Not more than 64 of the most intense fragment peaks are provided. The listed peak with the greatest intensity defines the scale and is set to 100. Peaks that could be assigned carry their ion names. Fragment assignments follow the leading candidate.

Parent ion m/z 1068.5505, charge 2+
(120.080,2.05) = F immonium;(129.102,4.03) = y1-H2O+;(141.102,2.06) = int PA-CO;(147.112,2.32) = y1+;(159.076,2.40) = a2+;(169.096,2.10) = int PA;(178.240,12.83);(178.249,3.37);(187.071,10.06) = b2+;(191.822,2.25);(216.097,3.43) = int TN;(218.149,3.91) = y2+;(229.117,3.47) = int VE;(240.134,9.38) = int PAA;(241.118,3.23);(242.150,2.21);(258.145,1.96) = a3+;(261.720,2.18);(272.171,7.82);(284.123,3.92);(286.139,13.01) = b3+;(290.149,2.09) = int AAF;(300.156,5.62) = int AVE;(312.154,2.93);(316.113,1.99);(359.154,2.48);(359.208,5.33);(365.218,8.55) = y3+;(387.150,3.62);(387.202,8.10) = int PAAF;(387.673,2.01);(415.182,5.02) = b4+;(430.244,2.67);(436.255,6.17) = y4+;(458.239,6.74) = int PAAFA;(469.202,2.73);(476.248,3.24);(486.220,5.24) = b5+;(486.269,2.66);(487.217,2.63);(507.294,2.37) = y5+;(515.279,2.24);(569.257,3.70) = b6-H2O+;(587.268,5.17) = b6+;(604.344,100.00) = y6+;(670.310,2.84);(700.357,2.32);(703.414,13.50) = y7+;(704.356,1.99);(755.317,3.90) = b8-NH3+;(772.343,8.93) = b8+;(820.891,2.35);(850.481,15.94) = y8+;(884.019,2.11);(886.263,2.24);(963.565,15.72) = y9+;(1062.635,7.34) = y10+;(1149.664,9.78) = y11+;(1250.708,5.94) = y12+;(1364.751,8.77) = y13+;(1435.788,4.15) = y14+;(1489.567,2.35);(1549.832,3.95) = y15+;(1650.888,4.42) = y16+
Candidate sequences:
  DAVEATNANTSVIFVPAAFAK (99%)
Mods: none
Formula: C96H150N24O31
Explained intensity: 78%
Backbone bonds with an ion: 19 of 20
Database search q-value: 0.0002
Source protein: Succinate--CoA ligase [ADP-forming] subunit alpha (sucD, A0A0H5B3L8)
Residues: 59-79
Protein's organism: Prevotella intermedia
Measured neutral mass: 2135.086 Da
Residues whose order the peaks leave open: D1-A2

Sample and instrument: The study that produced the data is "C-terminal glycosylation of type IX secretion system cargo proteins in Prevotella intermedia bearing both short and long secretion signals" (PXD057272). Taxonomy: Prevotella intermedia ATCC 25611 = DSM 20706. Sample conditions: strain: ATCC 25611; medium: brain-heart infusion and tryptic soy broth with hemin, vitamin K and cysteine; time: 24 h growth. The enzyme used for digestion was trypsin. Instrument: Orbitrap Fusion Lumos, HCD.